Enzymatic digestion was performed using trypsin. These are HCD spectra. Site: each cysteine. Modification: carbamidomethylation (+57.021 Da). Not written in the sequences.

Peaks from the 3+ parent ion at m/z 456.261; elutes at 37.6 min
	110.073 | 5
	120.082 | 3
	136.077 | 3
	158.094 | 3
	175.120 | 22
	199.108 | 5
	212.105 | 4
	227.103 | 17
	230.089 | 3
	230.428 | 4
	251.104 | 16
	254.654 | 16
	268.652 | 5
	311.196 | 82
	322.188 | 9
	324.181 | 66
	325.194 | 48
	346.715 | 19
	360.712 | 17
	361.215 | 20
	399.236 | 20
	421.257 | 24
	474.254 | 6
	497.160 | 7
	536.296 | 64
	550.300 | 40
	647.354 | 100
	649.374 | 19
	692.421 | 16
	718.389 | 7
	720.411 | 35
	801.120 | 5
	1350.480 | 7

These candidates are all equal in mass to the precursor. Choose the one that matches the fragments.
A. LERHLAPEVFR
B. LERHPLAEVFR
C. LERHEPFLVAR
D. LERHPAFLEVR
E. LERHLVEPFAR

(A)
For the b and y ions, the match counts are 14 for A, 7 for B, 4 for C, 4 for D and 7 for E.

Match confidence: 99%
Labelled peaks: 175.12: y1, 322.19: y2, 421.26: y3, 550.30: y4, 647.35: y5, 324.18: y5²⁺, 718.39: y6, 399.24: b3, 536.30: b4, 268.65: b4²⁺, 649.37: b5, 325.19: b5²⁺, 720.41: b6, 360.71: b6²⁺, 158.09: y1-NH3, 692.42: a6, 199.11: internal PE-CO, 227.10: internal PE, 110.07: H immonium, 120.08: F immonium